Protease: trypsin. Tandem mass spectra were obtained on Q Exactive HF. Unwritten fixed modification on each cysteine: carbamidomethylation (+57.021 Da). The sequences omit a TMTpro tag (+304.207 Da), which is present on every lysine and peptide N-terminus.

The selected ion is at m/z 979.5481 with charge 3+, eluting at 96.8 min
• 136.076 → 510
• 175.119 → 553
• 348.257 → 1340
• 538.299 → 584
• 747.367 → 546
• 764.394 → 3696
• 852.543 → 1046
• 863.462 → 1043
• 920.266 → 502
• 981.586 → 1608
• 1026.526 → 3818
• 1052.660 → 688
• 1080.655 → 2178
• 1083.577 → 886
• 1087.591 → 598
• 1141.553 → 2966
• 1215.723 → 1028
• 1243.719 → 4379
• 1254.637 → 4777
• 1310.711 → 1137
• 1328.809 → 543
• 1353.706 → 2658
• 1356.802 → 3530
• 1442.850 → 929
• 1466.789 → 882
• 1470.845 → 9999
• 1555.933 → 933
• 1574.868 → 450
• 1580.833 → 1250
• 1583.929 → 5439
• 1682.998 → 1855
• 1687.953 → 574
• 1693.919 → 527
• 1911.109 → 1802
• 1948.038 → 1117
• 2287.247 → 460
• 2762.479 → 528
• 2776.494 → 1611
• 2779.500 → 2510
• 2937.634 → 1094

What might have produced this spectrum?
* KDEVYLNLVLDYVPETVYR 0.99

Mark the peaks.
y1 +R = 175.119, y4 +TVY = 538.299, y6 +PE = 764.394, y7 +V = 863.462, y8 +Y = 1026.526, y9 +D = 1141.553, y10 +L = 1254.637, y11 +V = 1353.706, y12 +L = 1466.789, y13 +N = 1580.833, y14 +L = 1693.919, b2 +KD = 852.543, b3 +E = 981.586, b4 +V = 1080.655, b5 +Y = 1243.719, b6 +L = 1356.802, b7 +N = 1470.845, b8 +L = 1583.929, b9 +V = 1682.998, b11 +LD = 1911.109, y6-NH3 = 747.367, a4 = 1052.660, a5 = 1215.723, a6 = 1328.809, a7 = 1442.850, a8 = 1555.933, Y immonium = 136.076

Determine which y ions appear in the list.
y1, y4, y6, y7, y8, y9, y10, y11, y12, y13 and y14.